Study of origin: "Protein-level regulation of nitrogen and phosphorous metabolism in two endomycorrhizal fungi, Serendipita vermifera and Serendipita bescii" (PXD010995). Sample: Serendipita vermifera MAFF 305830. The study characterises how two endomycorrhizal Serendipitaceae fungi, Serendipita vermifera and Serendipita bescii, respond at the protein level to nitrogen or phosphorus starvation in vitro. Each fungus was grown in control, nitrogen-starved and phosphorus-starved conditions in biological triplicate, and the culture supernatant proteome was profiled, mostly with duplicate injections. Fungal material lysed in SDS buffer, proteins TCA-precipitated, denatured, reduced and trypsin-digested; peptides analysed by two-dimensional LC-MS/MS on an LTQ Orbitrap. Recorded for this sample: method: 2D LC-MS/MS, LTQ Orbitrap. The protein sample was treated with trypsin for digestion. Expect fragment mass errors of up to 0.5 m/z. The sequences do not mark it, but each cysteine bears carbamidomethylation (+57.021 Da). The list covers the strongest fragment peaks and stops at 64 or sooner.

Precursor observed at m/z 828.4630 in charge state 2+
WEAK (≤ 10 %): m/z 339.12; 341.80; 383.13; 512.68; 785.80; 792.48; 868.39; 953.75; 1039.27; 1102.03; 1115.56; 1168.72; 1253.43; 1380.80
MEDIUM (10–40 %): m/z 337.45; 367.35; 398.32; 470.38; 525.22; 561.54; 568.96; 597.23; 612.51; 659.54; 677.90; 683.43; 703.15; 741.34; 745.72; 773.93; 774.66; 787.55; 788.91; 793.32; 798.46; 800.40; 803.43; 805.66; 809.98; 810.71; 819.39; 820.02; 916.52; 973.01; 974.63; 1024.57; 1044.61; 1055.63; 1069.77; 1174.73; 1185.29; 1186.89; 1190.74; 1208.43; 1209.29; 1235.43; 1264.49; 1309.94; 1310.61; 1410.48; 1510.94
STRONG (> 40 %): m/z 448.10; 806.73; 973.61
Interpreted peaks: b4-H2O = 339.12, y4 = 448.10, b5 = 470.38, y5 = 561.54, b7 = 612.51, b8 = 683.43, precursor-H2O^2 = 819.39, y9 = 916.52, b11 = 953.75, y10 = 973.61, y10 iso1 = 974.63, b12 = 1024.57, y11 = 1044.61, y12 = 1115.56, y13-H2O = 1168.72, y13 = 1186.89, b14-H2O = 1190.74, b15 = 1309.94, b16 = 1380.80
Top hit: VGEAIAAAGNVAAITAQ[+0.9840]K
Assignment confidence: 0.85
Other contenders: nothing close
Monoisotopic mass: 1654.8890 Da; Cleavages seen: 11 of 17; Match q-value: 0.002; Species: Serendipita vermifera; Measured neutral mass: 1654.911 Da